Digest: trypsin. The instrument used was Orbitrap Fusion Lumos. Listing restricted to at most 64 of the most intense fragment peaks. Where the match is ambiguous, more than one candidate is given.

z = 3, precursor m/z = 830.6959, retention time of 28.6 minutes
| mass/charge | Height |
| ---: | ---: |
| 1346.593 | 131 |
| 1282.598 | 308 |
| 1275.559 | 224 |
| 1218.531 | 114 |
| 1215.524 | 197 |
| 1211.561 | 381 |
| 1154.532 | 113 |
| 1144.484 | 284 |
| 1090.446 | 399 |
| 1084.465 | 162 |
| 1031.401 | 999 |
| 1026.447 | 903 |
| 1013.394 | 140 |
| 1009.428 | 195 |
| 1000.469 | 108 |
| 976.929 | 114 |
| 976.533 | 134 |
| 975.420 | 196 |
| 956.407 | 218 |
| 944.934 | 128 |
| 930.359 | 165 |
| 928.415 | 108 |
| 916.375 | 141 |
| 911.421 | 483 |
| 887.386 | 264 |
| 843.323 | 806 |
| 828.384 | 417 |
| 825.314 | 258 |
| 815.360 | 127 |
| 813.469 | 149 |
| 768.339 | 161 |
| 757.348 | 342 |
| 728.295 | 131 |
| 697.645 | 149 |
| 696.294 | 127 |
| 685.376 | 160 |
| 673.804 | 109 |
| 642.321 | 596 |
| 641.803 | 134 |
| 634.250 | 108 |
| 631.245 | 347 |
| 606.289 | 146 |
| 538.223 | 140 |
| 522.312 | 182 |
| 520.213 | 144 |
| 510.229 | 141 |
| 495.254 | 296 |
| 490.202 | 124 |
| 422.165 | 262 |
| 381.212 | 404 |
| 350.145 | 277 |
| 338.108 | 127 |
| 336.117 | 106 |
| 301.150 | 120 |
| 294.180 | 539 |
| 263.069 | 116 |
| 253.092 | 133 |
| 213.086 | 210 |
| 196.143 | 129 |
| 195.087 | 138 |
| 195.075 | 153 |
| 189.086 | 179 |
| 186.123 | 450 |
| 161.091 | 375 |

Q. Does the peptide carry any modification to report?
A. Yes, as follows: oxidation on M16.

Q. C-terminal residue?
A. That is lysine (K).

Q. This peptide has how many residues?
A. The peptide is 23 residues long.

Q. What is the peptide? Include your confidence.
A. TSPDHGTGYDIAGKDM[Oxidation]ADFNSFK
Probability correct: 0.99
Next best: nothing close

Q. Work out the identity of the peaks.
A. 294.180 = y2 | 381.212 = y3 | 495.254 = y4 | 642.321 = y5 | 757.348 = y6 | 828.384 = y7 | 975.420 = y8 | 1090.446 = y9 | 1218.531 = y10 | 1275.559 = y11 | 1346.593 = y12 | 673.804 = y12^2 | 976.929 = y18^2 | 189.086 = b2 | 538.223 = b5 | 696.294 = b7 | 916.375 = b9 | 1031.401 = b10 | 1144.484 = b11 | 1215.524 = b12 | 911.421 = y8-CH4SO | 1026.447 = y9-CH4SO | 1211.561 = y11-CH4SO | 1282.598 = y12-CH4SO | 641.803 = y12-CH4SO^2 | 944.934 = y18-CH4SO^2 | 520.213 = b5-H2O | 1013.394 = b10-H2O | 161.091 = a2 | 510.229 = a5 | 186.123 = int. GK | 195.087 = int. HG | 213.086 = int. PD | 253.092 = int. DH | 263.069 = int. DM[Oxidation] | 301.150 = int. GKD | 336.117 = int. GYD | 350.145 = int. PDH

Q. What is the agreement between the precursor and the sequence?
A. From the calculated m/z, 830.7008, an error of -5.9 ppm follows.